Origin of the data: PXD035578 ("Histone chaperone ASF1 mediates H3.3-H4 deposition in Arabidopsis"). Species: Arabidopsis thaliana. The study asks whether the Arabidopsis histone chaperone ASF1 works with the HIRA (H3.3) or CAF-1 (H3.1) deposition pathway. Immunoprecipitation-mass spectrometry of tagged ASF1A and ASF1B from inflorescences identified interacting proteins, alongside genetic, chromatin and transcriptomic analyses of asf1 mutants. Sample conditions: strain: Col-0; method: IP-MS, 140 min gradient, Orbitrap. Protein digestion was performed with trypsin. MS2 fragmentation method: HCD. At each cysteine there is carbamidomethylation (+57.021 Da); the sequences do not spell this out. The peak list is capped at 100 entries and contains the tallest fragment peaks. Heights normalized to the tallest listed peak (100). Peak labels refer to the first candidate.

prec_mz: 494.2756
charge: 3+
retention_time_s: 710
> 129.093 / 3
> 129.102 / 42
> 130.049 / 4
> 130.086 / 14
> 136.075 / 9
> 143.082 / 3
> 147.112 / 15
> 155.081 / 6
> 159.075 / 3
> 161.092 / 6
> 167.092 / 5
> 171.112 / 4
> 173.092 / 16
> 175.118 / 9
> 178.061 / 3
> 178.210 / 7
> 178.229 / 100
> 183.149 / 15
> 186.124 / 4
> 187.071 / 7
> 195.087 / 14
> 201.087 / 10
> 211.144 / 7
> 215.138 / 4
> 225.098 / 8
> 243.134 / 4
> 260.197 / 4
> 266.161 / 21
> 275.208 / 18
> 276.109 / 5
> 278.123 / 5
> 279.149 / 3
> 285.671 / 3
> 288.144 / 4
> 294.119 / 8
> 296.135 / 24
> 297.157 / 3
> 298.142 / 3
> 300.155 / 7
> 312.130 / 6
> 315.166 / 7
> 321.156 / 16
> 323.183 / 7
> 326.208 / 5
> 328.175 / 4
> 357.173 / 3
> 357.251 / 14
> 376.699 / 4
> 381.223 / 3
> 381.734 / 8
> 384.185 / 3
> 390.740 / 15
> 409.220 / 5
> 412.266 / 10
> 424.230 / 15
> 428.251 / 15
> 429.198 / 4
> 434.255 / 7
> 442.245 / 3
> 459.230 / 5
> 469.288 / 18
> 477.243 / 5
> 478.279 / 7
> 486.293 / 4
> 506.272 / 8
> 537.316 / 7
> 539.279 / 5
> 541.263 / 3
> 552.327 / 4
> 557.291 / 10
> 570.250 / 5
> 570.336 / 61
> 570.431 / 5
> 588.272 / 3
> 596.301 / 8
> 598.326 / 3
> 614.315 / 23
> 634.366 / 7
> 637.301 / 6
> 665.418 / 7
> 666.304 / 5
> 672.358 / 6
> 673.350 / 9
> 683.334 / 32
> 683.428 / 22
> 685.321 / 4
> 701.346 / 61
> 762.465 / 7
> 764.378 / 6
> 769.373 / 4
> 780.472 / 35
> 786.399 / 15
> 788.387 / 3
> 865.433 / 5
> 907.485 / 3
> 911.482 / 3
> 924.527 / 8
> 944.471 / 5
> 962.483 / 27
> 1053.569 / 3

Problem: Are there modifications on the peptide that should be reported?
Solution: No modifications to list.

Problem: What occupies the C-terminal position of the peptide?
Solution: That is lysine (K).

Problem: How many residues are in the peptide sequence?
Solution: 14 residues.

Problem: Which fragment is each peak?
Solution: {"147.112": "y1 +K", "275.208": "y2 +K", "412.266": "y3 +H", "469.288": "y4 +G", "570.336": "y5 +T", "285.671": "y5 2+", "780.472": "y7 +PL", "390.740": "y7 2+", "434.255": "y8 2+ +S", "924.527": "y9 +G", "1053.569": "y10 +E", "186.124": "b2 +KG", "315.166": "b3 +E", "428.251": "b4 +L", "557.291": "b5 +E", "279.149": "b5 2+", "614.315": "b6 +G", "701.346": "b7 +S", "911.482": "b9 +PL", "129.102": "y1-H2O", "130.086": "y1-NH3", "552.327": "y5-H2O", "762.465": "y7-H2O", "381.734": "y7-H2O 2+", "297.157": "b3-H2O", "298.142": "b3-NH3", "539.279": "b5-H2O", "596.301": "b6-H2O", "683.334": "b7-H2O", "673.350": "a7", "159.075": "internal-TG", "167.092": "internal-GH-CO", "183.149": "internal-PL-CO", "187.071": "internal-GE", "195.087": "internal-GH", "211.144": "internal-PL", "215.138": "internal-LT", "243.134": "internal-EL", "266.161": "internal-HK", "278.123": "internal-TGH-H2O", "296.135": "internal-TGH", "300.155": "internal-GEL", "323.183": "internal-GHK", "409.220": "internal-LTGH", "424.230": "internal-TGHK", "429.198": "internal-GELE", "506.272": "internal-PLTGH", "634.366": "internal-PLTGHK"}

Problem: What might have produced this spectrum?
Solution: KGELEGSPLTGHKK
P(correct): 99%